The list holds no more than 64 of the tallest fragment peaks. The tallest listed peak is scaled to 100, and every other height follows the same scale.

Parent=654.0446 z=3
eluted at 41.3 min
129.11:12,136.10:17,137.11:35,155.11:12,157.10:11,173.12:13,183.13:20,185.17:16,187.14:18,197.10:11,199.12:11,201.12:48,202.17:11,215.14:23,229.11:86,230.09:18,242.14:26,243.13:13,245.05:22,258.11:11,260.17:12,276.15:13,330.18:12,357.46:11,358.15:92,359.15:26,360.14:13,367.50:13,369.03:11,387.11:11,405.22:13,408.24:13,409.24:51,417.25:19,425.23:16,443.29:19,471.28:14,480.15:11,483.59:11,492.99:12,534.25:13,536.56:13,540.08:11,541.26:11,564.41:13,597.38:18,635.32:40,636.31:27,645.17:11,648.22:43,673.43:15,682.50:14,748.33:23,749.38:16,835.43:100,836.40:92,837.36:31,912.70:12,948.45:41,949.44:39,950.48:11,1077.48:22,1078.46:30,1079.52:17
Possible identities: {"K[Label:13C(6)15N(2)]LDDK[Label:13C(6)15N(2)]PSLVDVHLLESK[Label:13C(6)15N(2)]": 0.99}
PTMs: a heavy SILAC label on K1, a heavy SILAC label on K5 and a heavy SILAC label on K17
Molecular formula: C68[13C]18H146N16[15N]6O28
Theoretical neutral mass: 1959.1103 Da
Bond coverage: 9 of 16
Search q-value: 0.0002
Neutral mass: 1959.112 Da
Ion assignments:
| m/z | ion |
|---|---|
| 648.22 | precursor-H2O^3 |
| 948.45 | y8 |
| 137.11 | y1-H2O |
| 242.14 | y2 |
| 183.13 | b3^2 |
| 597.38 | y5 |
| 682.50 | b12^2 |
| 564.41 | b10^2 |
| 155.11 | y1 |
| 912.70 | y16^2 |
| 480.15 | b4 |
| 357.46 | b6^2 |

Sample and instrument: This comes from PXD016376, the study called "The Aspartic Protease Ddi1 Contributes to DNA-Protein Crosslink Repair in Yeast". The sample was prepared from Saccharomyces cerevisiae. The study asks whether the conserved aspartic protease Ddi1 helps repair DNA-protein crosslinks in budding yeast. Chromatin from yeast lacking WSS1 and DDI1, complemented with either wild-type DDI1 or the protease-dead ddi1-D220A and treated with hydroxyurea, was compared by SILAC proteomics. Conditions of this sample: material: chromatin fraction. The protease used was trypsin. The instrument was Orbitrap Fusion, and the fragmentation method was HCD. The fragment scans are low resolution (about ±0.5 m/z).